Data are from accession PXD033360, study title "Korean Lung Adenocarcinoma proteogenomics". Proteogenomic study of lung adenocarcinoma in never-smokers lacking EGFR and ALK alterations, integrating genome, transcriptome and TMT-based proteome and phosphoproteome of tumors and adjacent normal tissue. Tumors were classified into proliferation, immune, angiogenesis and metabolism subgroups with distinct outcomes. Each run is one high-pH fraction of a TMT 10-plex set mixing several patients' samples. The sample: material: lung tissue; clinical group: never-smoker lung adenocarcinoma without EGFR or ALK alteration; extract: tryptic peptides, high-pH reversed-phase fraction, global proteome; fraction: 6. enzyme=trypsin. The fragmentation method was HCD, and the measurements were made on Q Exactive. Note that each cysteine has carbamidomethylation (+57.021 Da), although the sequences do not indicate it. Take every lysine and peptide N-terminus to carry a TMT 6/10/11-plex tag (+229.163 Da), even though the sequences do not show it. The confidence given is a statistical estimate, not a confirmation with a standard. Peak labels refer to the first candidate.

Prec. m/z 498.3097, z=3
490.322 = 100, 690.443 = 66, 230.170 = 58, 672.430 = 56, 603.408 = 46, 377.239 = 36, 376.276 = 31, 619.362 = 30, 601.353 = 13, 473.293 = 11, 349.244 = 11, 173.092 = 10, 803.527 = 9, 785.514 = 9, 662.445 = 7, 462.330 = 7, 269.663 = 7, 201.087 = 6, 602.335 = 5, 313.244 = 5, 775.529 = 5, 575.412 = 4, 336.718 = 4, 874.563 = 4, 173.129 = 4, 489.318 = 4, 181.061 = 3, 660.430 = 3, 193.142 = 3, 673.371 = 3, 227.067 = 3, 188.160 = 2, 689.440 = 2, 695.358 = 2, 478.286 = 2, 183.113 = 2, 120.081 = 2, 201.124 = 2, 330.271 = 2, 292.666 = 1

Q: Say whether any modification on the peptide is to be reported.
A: Negative.

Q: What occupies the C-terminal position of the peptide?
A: Lysine, i.e. K.

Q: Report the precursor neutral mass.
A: 1491.907 Da, where the mass equals 3 times (m/z − 1.00728).

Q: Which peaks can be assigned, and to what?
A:
m/z 376.276: y1
m/z 619.362: y3
m/z 377.239: b1
m/z 490.322: b2
m/z 603.408: b3
m/z 690.443: b4
m/z 803.527: b5
m/z 874.563: b6
m/z 473.293: y2-NH3
m/z 601.353: y3-H2O
m/z 602.335: y3-NH3
m/z 673.371: y4-NH3
m/z 672.430: b4-H2O
m/z 785.514: b5-H2O
m/z 349.244: a1
m/z 462.330: a2
m/z 575.412: a3
m/z 662.445: a4
m/z 775.529: a5
m/z 173.092: int(AE-CO)
m/z 173.129: int(LS-CO)
m/z 183.113: int(LS-H2O)
m/z 201.087: int(AE)
m/z 201.124: int(LS)
m/z 120.081: immonium F
m/z 230.170: cleaved tag

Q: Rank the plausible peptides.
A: {"FLLSLAENK": "99%"}

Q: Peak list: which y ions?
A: y1 and y3.